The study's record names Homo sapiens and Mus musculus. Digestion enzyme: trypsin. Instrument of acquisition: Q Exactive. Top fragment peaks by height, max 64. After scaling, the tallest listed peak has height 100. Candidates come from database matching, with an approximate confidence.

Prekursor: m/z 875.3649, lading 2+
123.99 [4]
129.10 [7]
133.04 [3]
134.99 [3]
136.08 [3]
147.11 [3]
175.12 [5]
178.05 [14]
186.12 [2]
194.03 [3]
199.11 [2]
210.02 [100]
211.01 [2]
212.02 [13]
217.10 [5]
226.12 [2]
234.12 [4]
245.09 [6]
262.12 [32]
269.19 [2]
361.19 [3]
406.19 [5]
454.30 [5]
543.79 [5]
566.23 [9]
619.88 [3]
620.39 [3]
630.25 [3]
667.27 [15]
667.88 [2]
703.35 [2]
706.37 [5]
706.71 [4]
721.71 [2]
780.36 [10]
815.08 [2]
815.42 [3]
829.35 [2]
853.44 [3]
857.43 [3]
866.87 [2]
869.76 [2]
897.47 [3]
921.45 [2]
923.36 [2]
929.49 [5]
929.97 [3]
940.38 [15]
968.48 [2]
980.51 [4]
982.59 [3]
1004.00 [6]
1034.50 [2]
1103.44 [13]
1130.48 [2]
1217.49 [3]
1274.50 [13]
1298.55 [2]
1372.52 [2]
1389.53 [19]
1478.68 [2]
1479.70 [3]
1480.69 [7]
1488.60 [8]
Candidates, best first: {"FNVDGNYC[+57.0215]LTC[+57.0215]GSDK": "99%"}
Calculated mass: 1748.7134 Da | Error: +1.0 ppm | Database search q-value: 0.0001
Assignments:
123.99 [4] n/a
129.10 [7] y1-H2O
133.04 [3] imm. C(cam)
134.99 [3] n/a
136.08 [3] imm. Y
147.11 [3] y1
175.12 [5] n/a
178.05 [14] n/a
186.12 [2] n/a
194.03 [3] n/a
199.11 [2] n/a
210.02 [100] n/a
211.01 [2] n/a
212.02 [13] n/a
217.10 [5] n/a
226.12 [2] n/a
234.12 [4] a2
245.09 [6] b2-NH3
262.12 [32] b2
269.19 [2] n/a
361.19 [3] b3
406.19 [5] y4
454.30 [5] n/a
543.79 [5] n/a
566.23 [9] y5
619.88 [3] n/a
620.39 [3] n/a
630.25 [3] b6-NH3
667.27 [15] y6
667.88 [2] n/a
703.35 [2] n/a
706.37 [5] n/a
706.71 [4] n/a
721.71 [2] n/a
780.36 [10] y7
815.08 [2] n/a
815.42 [3] n/a
829.35 [2] n/a
853.44 [3] n/a
857.43 [3] n/a
866.87 [2] n/a
869.76 [2] n/a
897.47 [3] n/a
921.45 [2] n/a
923.36 [2] y8-NH3
929.49 [5] n/a
929.97 [3] n/a
940.38 [15] y8
968.48 [2] n/a
980.51 [4] n/a
982.59 [3] n/a
1004.00 [6] n/a
1034.50 [2] n/a
1103.44 [13] y9
1130.48 [2] n/a
1217.49 [3] y10
1274.50 [13] y11
1298.55 [2] n/a
1372.52 [2] y12-NH3
1389.53 [19] y12
1478.68 [2] n/a
1479.70 [3] n/a
1480.69 [7] n/a
1488.60 [8] n/a